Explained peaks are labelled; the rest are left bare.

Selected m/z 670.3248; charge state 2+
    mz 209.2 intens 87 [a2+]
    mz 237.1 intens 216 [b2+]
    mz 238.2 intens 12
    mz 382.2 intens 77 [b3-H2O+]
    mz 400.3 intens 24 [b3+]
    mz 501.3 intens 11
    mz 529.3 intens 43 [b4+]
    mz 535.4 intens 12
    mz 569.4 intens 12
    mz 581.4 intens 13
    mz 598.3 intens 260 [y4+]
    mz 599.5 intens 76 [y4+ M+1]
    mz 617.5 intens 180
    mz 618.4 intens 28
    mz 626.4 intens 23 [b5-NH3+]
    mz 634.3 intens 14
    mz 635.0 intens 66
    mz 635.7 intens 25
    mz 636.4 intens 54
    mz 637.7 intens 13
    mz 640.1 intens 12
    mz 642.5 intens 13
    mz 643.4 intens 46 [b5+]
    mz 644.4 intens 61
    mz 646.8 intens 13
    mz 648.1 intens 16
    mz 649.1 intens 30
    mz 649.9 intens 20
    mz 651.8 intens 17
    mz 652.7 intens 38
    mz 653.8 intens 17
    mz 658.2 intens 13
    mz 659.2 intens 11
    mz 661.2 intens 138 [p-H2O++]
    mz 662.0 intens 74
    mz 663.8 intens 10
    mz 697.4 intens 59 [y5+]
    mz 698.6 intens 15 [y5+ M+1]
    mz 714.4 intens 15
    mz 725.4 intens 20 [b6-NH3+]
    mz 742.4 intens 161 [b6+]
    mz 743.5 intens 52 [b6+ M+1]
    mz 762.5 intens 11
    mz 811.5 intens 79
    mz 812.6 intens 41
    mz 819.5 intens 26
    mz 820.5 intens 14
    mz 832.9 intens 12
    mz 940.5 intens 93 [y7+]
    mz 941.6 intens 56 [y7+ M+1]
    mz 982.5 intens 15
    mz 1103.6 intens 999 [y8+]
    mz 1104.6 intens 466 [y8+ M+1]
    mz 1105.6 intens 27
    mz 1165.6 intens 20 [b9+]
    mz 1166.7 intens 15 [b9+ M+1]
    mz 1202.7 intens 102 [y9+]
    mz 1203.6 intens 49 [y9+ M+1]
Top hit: HVYENVPYYR
Confidence: near certain
Modifications: none
Calculated mass: 1338.6357 Da
Explained intensity: 75%
Backbone bonds with an ion: 7 of 9
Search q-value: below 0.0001

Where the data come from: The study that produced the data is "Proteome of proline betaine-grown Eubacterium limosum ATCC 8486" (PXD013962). The analysed material came from Eubacterium limosum. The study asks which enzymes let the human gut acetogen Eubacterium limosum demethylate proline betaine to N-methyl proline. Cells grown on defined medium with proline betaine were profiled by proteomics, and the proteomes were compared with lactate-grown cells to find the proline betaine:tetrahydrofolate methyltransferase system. Conditions of this sample: strain: ATCC 8486; material: cells; medium: defined medium with 50 mM proline betaine; treatment: growth substrate proline betaine. The digest was prepared with trypsin. Measured on Orbitrap Fusion. The fragment scans are low resolution (about ±0.5 m/z).